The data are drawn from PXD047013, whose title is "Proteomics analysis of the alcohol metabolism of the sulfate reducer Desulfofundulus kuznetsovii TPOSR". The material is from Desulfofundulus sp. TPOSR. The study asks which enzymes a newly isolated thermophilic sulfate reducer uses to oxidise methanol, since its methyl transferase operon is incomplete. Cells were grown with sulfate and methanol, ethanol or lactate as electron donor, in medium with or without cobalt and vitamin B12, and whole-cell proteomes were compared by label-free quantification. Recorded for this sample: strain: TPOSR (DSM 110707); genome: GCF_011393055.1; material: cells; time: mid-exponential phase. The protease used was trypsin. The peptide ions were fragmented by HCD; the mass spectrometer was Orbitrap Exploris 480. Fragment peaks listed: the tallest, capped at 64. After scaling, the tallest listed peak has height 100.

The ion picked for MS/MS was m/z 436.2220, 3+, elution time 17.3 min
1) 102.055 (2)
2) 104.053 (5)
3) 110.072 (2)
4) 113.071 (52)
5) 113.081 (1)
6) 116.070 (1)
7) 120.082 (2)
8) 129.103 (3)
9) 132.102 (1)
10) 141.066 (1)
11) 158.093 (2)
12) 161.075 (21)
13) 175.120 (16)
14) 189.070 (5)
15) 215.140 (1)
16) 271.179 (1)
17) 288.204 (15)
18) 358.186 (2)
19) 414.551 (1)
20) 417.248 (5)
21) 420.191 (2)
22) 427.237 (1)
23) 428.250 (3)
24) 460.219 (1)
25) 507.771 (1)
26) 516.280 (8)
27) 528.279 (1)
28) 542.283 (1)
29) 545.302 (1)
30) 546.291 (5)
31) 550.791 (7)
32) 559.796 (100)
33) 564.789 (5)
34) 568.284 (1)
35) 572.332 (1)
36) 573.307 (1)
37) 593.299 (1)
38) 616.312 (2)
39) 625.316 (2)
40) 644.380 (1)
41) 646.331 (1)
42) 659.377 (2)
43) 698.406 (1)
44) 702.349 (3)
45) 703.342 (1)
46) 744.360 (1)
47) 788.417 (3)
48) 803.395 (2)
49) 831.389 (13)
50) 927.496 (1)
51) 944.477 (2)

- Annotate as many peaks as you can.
  y1 +R (175.120), y2 +I (288.204), y3 +E (417.248), y4 +E (546.291), y5 +L (659.377), y6 +E (788.417), y8++ +SR (516.280), y9++ +S (559.796), y10++ +M (625.316), b2 +GM (189.070), y1-NH3 (158.093), y2-NH3 (271.179), y4-H2O (528.279), y7-NH3 (927.496), y8-NH3++ (507.771), y9-H2O++ (550.791), y10-H2O++ (616.312), a2 (161.075), int SSRE (460.219), Imm-E (102.055), Imm-M (104.053)

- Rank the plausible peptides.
  GMSSRELEEIR (confident)

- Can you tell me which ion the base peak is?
  The peak at m/z 559.796 is assigned to y9++, which represents the last 9 residues (SSRELEEIR), charge 2+.

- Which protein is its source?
  4-hydroxy-tetrahydrodipicolinate reductase (dapB, A0A1M6B6A5, Desulfofundulus thermosubterraneus), residues 88 to 98.

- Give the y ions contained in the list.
  y1, y2, y3, y4, y5, y6, y8, y9 and y10.